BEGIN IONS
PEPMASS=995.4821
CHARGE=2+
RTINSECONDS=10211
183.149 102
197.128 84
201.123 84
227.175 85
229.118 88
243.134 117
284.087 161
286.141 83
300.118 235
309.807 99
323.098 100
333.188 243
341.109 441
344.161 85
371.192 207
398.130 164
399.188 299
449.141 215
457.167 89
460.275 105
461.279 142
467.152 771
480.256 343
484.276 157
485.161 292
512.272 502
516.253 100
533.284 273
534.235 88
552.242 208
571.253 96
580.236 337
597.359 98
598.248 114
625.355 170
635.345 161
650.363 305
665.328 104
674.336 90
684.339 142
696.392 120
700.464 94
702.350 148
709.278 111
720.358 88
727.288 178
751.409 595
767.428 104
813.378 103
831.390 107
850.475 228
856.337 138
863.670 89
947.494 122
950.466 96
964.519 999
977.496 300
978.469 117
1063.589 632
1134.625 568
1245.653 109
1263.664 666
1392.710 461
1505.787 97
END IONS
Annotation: 201.123 (internal SL) | 243.134 (internal LE) | 284.087 (b3) | 323.098 (b4-H2O) | 333.188 (y3) | 341.109 (b4) | 398.130 (b5) | 457.167 (a6) | 467.152 (b6-H2O) | 480.256 (y4) | 485.161 (b6) | 580.236 (b7-H2O) | 598.248 (b7) | 650.363 (y6) | 709.278 (b8-H2O) | 727.288 (b8) | 751.409 (y7) | 850.475 (y8) | 856.337 (b9) | 947.494 (y9-NH3) | 964.519 (y9) | 1063.589 (y10) | 1134.625 (y11) | 1245.653 (y12-H2O) | 1263.664 (y12) | 1392.710 (y13) | 1505.787 (y14)
Rank 1: EN(-nh3)GGGSLEEAVNVTGLFTGR - 0.70
Observed mass: 1988.950 Da

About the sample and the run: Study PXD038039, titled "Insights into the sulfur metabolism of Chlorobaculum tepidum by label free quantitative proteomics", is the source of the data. This sample is of Chlorobaculum tepidum TLS origin. Recorded for this sample: material: whole cell lysate; time: 20 hours post incubation. The digest was prepared with trypsin. The method of fragmentation was HCD.